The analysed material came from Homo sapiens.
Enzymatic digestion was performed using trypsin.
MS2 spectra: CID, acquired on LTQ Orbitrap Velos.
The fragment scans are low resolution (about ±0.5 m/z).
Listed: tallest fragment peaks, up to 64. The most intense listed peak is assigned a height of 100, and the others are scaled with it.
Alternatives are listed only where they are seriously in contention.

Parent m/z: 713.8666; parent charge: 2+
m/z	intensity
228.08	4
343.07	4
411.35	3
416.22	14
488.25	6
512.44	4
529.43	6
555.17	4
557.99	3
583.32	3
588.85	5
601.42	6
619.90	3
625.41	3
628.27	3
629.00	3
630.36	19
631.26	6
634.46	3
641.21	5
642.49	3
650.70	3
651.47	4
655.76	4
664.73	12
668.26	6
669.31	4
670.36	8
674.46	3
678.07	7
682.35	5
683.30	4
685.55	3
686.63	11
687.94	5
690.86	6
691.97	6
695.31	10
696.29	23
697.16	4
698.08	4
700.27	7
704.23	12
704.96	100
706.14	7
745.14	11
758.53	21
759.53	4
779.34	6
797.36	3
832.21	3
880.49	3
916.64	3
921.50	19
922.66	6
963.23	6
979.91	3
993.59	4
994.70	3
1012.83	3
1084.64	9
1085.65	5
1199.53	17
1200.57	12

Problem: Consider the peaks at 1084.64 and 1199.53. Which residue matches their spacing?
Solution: A difference of 114.89 is observed; it matches aspartate (D), residue mass 115.03.

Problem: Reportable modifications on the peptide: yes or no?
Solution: Yes. To be listed: acetylation on the N-terminus.

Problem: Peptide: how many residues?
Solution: 12 residues in total.

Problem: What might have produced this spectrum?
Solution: [+42.0106]-GKDYYQTLGLAR
Assignment confidence: very likely, 85%
Runners-up: GK[+42.0106]DYYQTLGLAR (long shot, 10%)

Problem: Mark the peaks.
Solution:
416.22 y4+
529.43 y5+
630.36 y6+
758.53 y7+
921.50 y8+
1084.64 y9+
1199.53 y10+
664.73 y11++
343.07 b3+
669.31 b5+
797.36 b6+
488.25 b4-H2O+
779.34 b6-H2O+
641.21 a5+
704.96 prec-H2O++
631.26 y6+ M+1
759.53 y7+ M+1
922.66 y8+ M+1
1085.65 y9+ M+1
1200.57 y10+ M+1